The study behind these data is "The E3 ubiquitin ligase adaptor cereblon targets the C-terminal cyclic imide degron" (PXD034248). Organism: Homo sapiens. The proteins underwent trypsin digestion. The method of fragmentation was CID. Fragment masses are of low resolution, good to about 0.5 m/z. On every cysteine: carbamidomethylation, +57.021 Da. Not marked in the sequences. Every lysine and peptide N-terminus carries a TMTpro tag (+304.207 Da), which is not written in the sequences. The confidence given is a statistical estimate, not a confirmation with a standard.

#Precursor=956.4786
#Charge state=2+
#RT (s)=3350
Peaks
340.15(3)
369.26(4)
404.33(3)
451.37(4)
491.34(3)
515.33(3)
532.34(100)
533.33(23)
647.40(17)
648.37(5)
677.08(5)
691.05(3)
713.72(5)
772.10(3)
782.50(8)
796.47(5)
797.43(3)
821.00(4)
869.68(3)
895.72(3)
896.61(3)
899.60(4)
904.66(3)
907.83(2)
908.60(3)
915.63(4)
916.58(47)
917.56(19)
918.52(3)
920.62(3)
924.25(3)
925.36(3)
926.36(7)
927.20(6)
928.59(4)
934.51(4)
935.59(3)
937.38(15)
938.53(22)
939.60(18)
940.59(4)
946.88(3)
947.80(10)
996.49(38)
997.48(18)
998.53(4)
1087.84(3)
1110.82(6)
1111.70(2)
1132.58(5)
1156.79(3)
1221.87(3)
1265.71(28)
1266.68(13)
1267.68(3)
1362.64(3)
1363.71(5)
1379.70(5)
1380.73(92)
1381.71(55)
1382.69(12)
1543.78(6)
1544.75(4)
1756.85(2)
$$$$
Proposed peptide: ARPATDSFDDYPPR 99%
PTMs: only the fixed ones | Calculated mass: 1910.9447 Da | Intensity explained: 61% | Bonds covered: 4 of 13 | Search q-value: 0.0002 | Source protein: Eukaryotic translation initiation factor 4B (EIF4B, P23588) | Residues: 201-214 | Protein's organism: Homo sapiens | Precursor neutral mass: 1910.943 Da | Order not fixed by the main ion series: A1-D6, S7-D9, P12-R14
Explained peaks:
- y3, 369.26
- y4, 532.34
- y4 isotope, 533.33
- y5, 647.40
- y5 isotope, 648.37
- b6-NH3, 899.60
- b6, 916.58
- b6 isotope, 917.56
- parent-H2O++, 947.80
- y8, 996.49
- y8 isotope, 997.48
- b8-H2O, 1132.58
- b9, 1265.71
- b9 isotope, 1266.68
- y12 or b10, 1380.73
- b11, 1543.78
- b11 isotope, 1544.75